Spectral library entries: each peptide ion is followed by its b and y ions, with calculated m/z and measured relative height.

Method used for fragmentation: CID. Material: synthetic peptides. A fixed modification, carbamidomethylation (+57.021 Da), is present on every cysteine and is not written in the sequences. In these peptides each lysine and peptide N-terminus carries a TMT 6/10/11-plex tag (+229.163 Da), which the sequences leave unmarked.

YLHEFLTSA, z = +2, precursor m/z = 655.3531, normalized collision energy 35
278.135 4 <y3>, 386.713 22 <b4++>, 391.219 1 <y4>, 460.247 66 <b5++>, 506.318 4 <b2>
516.789 100 <b6++>, 538.287 4 <y5>, 567.313 62 <b7++>, 610.829 30 <b8++>, 643.377 11 <b3>
772.419 16 <b4>, 804.389 2 <y7>, 919.488 15 <b5>, 1032.572 18 <b6>

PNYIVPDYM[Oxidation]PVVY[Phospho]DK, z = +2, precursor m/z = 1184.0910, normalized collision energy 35
376.276 13 <y1>, 441.266 5 <b2>, 491.303 2 <y2>, 604.329 19 <b3>, 717.413 47 <b4>
734.332 9 <y3>, 816.482 100 <b5>, 833.401 9 <y4>, 913.534 1 <b6>, 932.469 3 <y5>
1028.561 46 <b7>, 1029.522 44 <y6>, 1191.625 6 <b8>, 1338.660 14 <b9>, 1339.621 30 <y8>
1435.713 1 <b10>, 1454.648 8 <y9>, 1534.781 9 <b11>, 1551.700 50 <y10>, 1633.850 5 <b12>
1650.769 9 <y11>, 1763.853 2 <y12>, 1876.879 1 <b13>, 1926.916 1 <y13>, 1991.906 7 <b14>

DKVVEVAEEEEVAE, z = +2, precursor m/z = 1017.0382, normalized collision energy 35
345.197 2 <b1>, 600.374 4 <b7++>, 664.895 8 <b8++>, 729.416 13 <b9++>, 793.938 23 <b10++>
801.523 2 <b3>, 844.943 8 <y13++>, 858.459 100 <b11++>, 900.592 4 <b4>, 907.993 80 <b12++>
943.512 45 <b13++>, 1029.635 3 <b5>, 1128.703 5 <b6>, 1199.740 3 <b7>, 1328.783 2 <b8>
1457.825 1 <b9>, 1586.868 1 <b10>, 1688.879 1 <y13>

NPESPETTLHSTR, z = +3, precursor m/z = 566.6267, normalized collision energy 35
175.119 5 <y1>, 250.632 13 <y4++>, 276.167 6 <y2>, 307.174 33 <y5++>, 344.213 38 <b1>
357.698 8 <y6++>, 363.199 41 <y3>, 408.222 38 <y7++>, 441.266 8 <b2>, 472.743 5 <y8++>
500.258 99 <y4>, 521.270 100 <y9++>, 570.308 16 <b3>, 613.342 35 <y5>, 629.307 9 <y11++>
657.341 95 <b4>, 668.341 25 <b10++>, 677.833 8 <y12++>, 711.857 10 <b11++>, 714.389 40 <y6>
754.393 4 <b5>, 762.381 6 <b12++>, 815.437 31 <y7>, 883.436 26 <b6>, 944.480 8 <y8>
984.484 5 <b7>, 1041.532 13 <y9>, 1085.531 5 <b8>, 1128.564 3 <y10>, 1198.615 9 <b9>

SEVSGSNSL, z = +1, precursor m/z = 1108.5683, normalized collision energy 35
317.202 3 <b1>, 446.245 69 <b2>, 545.313 69 <b3>, 564.262 2 <y6>, 632.345 54 <b4>
663.331 3 <y7>, 689.367 34 <b5>, 776.399 54 <b6>, 792.373 2 <y8>, 890.442 100 <b7>
977.474 88 <b8>

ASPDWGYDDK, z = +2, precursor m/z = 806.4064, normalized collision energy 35
301.207 11 <b1>, 376.276 50 <y1>, 388.239 18 <b2>, 491.303 34 <y2>, 600.319 97 <b4>
606.330 7 <y3>, 612.790 2 <y8++>, 656.306 2 <y9++>, 769.393 5 <y4>, 786.398 8 <b5>
826.414 15 <y5>, 843.420 4 <b6>, 1006.483 5 <b7>, 1012.494 100 <y6>, 1121.510 46 <b8>
1127.521 5 <y7>, 1224.573 32 <y8>, 1236.537 53 <b9>, 1311.605 13 <y9>

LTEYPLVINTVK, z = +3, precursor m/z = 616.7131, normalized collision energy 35
345.721 3 <y4++>, 376.276 100 <y1>, 402.263 4 <y5++>, 444.302 1 <b2>, 451.797 3 <y6++>
475.344 59 <y2>, 508.339 1 <y7++>, 556.866 5 <y8++>, 573.345 11 <b3>, 576.392 22 <y3>
638.397 3 <y9++>, 690.435 26 <y4>, 736.408 42 <b4>, 803.519 8 <y5>, 946.545 23 <b6>
1045.613 35 <b7>, 1158.697 9 <b8>, 1272.740 3 <b9>